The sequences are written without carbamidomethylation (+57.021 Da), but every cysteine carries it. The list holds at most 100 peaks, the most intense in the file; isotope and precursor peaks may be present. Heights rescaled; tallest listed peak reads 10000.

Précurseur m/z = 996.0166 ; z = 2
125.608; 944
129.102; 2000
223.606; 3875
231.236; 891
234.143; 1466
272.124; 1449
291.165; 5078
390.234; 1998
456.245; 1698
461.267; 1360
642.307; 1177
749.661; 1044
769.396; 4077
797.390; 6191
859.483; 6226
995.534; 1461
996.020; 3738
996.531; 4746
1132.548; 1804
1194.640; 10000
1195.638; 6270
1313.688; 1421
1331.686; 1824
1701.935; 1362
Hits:
- TTSLAWHPTHPSTLAVGSK 0.90
Formula: C89H139N25O27 | Share of listed intensity explained: 79% | Cleavages seen: 7 of 18 | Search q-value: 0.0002 | Taxon: Mus musculus | Stretches of unproven order: T1-W6, P8-H10, P11-L14, S18-K19
Assigned peaks: 234.14 y(2) | 291.17 y(3) | 390.23 y(4) | 461.27 y(5) | 859.48 y(9) | 1194.64 y(12) | 1331.69 y(13) | 797.39 b(7) | 1132.55 b(10) | 129.10 y(1)-H2O | 1313.69 y(13)-H2O | 272.12 b(3)-H2O | 456.25 b(5)-H2O | 769.40 a(7) | 996.02 precursor++ | 1195.64 y(12) isotope

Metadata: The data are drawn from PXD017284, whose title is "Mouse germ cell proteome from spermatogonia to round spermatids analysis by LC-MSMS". This one is from Mus musculus. Recorded for this sample: material: male germ cells; fraction: fraction 5. Cleavage enzyme: trypsin. The fragmentation method was HCD, and the measurements were made on Q Exactive HF.